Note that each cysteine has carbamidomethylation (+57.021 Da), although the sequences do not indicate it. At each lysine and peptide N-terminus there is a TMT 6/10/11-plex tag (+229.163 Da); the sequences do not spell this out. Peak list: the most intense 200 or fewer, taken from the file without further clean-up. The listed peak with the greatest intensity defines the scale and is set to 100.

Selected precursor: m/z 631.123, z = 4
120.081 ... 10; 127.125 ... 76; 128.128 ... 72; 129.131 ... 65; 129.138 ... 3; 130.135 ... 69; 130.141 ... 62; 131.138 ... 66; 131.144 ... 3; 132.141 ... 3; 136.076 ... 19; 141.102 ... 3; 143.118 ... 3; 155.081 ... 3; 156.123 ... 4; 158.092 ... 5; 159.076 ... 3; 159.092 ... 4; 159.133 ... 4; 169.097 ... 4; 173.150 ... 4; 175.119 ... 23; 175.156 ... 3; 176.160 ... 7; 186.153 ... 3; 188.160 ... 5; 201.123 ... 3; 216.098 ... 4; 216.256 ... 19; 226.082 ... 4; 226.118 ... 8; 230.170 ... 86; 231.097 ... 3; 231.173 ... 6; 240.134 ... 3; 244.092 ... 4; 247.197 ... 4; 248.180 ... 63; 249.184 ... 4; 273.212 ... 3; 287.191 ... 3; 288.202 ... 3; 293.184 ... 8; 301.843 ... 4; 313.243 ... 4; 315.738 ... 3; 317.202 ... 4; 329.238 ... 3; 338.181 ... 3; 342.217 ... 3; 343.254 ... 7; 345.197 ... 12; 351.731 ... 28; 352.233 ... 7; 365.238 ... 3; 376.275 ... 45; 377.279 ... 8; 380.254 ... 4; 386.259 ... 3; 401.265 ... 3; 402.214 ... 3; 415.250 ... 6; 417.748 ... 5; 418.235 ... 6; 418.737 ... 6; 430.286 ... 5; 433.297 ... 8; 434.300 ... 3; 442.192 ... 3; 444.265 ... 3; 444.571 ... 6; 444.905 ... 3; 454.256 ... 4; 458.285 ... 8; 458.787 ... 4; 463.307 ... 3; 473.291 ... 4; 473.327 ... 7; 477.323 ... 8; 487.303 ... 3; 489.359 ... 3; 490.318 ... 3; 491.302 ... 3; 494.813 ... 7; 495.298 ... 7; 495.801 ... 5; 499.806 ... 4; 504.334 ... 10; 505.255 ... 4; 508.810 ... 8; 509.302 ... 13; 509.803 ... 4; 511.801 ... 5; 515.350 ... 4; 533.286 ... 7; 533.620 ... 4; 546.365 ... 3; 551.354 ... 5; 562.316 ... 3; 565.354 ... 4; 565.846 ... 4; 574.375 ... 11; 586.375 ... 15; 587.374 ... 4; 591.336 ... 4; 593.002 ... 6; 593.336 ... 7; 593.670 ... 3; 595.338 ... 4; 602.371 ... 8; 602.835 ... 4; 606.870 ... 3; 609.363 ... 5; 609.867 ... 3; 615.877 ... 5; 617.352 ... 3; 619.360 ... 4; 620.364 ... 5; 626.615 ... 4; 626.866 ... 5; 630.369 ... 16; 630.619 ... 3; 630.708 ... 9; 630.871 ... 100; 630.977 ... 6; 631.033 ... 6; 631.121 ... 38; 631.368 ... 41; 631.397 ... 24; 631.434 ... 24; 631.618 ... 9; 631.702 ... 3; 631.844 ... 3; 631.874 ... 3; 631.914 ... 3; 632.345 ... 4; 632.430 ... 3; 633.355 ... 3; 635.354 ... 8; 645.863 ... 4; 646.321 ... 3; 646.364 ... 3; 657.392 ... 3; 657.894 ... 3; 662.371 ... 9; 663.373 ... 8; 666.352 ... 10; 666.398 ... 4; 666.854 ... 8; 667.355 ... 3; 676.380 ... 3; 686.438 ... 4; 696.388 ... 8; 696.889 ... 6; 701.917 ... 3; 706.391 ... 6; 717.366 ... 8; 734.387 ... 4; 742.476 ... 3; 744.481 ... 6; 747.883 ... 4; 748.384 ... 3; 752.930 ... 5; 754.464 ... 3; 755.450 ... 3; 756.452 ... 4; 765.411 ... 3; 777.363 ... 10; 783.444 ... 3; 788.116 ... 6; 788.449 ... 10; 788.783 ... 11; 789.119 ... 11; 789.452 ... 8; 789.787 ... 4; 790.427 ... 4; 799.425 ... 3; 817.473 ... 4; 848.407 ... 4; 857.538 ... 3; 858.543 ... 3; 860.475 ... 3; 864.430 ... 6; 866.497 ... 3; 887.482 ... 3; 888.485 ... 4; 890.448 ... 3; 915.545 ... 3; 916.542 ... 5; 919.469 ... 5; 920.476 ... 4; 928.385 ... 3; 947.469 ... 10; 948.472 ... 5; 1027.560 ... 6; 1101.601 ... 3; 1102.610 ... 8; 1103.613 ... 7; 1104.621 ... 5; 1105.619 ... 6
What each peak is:
ion	m/z
precursor^4	630.871
intact tag	230.170
tag reporter	127.125
tag reporter	128.128
tag reporter	130.135
tag reporter	131.138
tag reporter	129.131
tag reporter	130.141
y1	376.275
precursor^4 2nd isotope	631.368
precursor^4 isotope	631.121
b2^2	351.731
precursor^4 3rd isotope	631.618
b4^2	458.285
b5^2	508.810
y7-NH3 isotope	1102.610
y10^2	696.388
y1 isotope	377.279
y7-NH3 2nd isotope	1103.613
b2^2 isotope	352.233
y6^2	495.298
y10^2 isotope	696.889
intact tag isotope	231.173
y7-NH3 3rd isotope	1104.621
y11^2	752.930
y6^2 isotope	495.801
precursor-NH3^4 isotope	626.866
b7^2	615.877
y2-NH3	515.350
b8^2	666.398
y9^2	645.863
precursor-NH3^4	626.615
y4^2	380.254
b6^2	565.354
y8^2	595.338
b5-H2O^2	499.806
b4^2 isotope	458.787
b8-H2O^2 isotope	657.894
tag reporter	129.138
y4-NH3	742.476
tag reporter	131.144
tag reporter isotope	132.141
b3^2	401.265
y13^2	860.475
b9^2	701.917
y7-NH3	1101.601
b7-H2O^2	606.870
b8-H2O^2	657.392
y9^2 isotope	646.364
Top hit: KDVNTLTTAETENLRK isolated at M+1
Conf.: 0.98
Other possibilities: none
Mods: only the fixed ones
Formula: C100[13C]12H193N26[15N]3O35
Monoisotopic mass: 2519.4528 Da
Backbone bonds with an ion: 11 of 15
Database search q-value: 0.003
Residues whose order the peaks leave open: K1-D2, T11-E12, N13-R15

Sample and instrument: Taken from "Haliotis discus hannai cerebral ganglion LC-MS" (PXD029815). The sample was obtained from Haliotis discus hannai. The sample: run type: fraction series; material: cerebral ganglion; time of day: 00:00 (group D) and 12:00 (group L) mixed in TMT set. The digest was prepared with trypsin. The measurements used LTQ FT as the mass spectrometer and HCD for fragmentation.